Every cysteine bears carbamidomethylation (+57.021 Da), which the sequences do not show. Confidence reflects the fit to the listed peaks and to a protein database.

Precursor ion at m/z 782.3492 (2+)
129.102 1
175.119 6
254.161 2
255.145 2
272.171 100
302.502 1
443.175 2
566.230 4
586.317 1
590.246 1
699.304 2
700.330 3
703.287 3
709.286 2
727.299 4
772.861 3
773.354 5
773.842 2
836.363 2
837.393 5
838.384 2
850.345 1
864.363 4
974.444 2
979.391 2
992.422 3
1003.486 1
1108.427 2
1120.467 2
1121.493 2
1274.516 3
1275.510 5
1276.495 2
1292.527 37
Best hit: SPEEFHHQQGDPR
Reliability: confident, 99%
Other contenders: n/a
PTMs: none | Molecular formula: C66H94N22O23 | Intensity explained: 88% | Backbone bonds with an ion: 8 of 12 | Protein match: Lamin Dm0 (100122279, A0A7M7GAW3) | Residues: 583-595 | Measured neutral mass: 1562.684 Da | Residues the ladder does not order: S1-E4, G10-D11
Identified fragments: y1+ (175.119) | y2+ (272.171) | y6+ (700.330) | y7+ (837.393) | y8+ (974.444) | b4+ (443.175) | b5+ (590.246) | b6+ (727.299) | b7+ (864.363) | b8+ (992.422) | b9+ (1120.467) | b11+ (1292.527) | y2-H2O+ (254.161) | y2-NH3+ (255.145) | b6-H2O+ (709.286) | b11-H2O+ (1274.516) | b11-NH3+ (1275.510) | a6+ (699.304) | a7+ (836.363) | prec-H2O++ (773.354) | prec-NH3++ (773.842)

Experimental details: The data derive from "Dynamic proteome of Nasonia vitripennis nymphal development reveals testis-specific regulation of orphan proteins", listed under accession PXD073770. The sample was prepared from Nasonia vitripennis. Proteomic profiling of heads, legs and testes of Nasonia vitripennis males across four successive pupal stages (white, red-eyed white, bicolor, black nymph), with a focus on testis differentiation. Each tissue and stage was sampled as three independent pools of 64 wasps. Digested with trypsin. Instrument: Q Exactive HF.